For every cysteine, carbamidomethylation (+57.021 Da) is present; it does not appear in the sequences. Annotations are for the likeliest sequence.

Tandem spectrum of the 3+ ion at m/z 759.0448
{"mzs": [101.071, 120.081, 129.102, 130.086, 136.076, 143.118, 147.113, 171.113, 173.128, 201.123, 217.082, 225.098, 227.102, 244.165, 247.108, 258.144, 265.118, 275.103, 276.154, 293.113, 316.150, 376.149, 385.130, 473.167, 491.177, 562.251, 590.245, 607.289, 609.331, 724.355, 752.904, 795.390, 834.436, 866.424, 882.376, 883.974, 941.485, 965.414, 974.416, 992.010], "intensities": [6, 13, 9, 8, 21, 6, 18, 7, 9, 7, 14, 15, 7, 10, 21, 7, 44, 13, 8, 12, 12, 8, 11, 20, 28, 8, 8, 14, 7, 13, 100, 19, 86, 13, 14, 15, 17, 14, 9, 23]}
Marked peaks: 129.102 y1-18, 130.086 y1-17, 136.076 immonium Y, 147.113 y1, 173.128 int. SL-28, 201.123 int. SL, 217.082 int. TD, 227.102 int. PE, 258.144 y2-18, 265.118 a2, 275.103 b2-18, 276.154 y2, 293.113 b2, 316.150 int. TDV, 376.149 b3-18, 491.177 b4-18, 590.245 b5-18, 752.904 y13^2+, 834.436 y14^2+, 883.974 y15^2+, 941.485 y16^2+, 992.010 y17^2+
Peptide call: EYTDVYPEIIERAGYSLEK, very likely, 90%
Mods: none | Molecular formula: C103H155N23O35 | Calculated mass: 2274.1056 Da | Precursor error: +3.1 ppm | Source protein: Melanoma-associated antigen D2 (MAGED2, Q9UNF1) | Position in protein: 312-330 | Protein's organism: Homo sapiens | Order not shown by the fragments: E1-Y2, P7-L17

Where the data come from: Sample origin: Homo sapiens. Sample details: material: colorectal tissue, microdissected cells (FFPE); clinical group: cancer. Proteins were cut into peptides with trypsin. Frag. method: HCD.